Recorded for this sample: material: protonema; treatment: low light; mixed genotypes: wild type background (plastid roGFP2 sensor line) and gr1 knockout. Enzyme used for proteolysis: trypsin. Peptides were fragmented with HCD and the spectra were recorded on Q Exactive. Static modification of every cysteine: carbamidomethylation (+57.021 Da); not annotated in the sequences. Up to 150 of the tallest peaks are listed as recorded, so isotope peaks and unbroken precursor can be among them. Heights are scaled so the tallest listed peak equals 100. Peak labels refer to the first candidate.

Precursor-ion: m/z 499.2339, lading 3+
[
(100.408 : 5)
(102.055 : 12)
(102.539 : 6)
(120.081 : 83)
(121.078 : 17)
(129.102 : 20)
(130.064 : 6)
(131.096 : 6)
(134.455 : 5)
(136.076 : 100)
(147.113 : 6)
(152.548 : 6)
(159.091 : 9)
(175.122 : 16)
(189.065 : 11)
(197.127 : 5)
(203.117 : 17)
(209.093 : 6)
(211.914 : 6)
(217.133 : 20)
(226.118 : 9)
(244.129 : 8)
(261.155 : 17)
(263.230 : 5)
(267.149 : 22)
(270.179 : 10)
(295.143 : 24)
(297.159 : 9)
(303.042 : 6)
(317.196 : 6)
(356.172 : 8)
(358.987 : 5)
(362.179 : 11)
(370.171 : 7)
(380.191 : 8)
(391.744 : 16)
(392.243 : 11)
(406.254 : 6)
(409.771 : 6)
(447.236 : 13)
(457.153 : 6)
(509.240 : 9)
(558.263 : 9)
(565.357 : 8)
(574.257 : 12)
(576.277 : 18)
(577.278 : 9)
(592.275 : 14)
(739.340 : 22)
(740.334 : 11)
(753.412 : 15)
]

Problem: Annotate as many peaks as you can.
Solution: 136.076: Imm-Y, 120.081: Imm-F, 739.340: y5, 129.102: y1-H2O, 576.277: y4, 261.155: y2, 592.275: b5-H2O, 447.236: y3, 102.055: a1, 362.179: b3-H2O, 159.091: Imm-W, 509.240: b4, 558.263: y4-H2O, 577.278: y4 M+1, 244.129: y2-NH3, 380.191: b3, 370.171: y5++, 147.113: y1

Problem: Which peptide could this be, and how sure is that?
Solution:
1. ELHETFYEWNK	near certain

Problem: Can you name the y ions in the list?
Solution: y1, y2, y3, y4 and y5.

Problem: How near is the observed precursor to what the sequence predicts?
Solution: The calculated value is m/z 499.2333, and the resulting error is +1.3 ppm.

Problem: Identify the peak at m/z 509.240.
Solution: The ion b4 accounts for m/z 509.240: the first 4 residues (ELHE), charge 1+.

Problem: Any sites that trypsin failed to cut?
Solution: None present.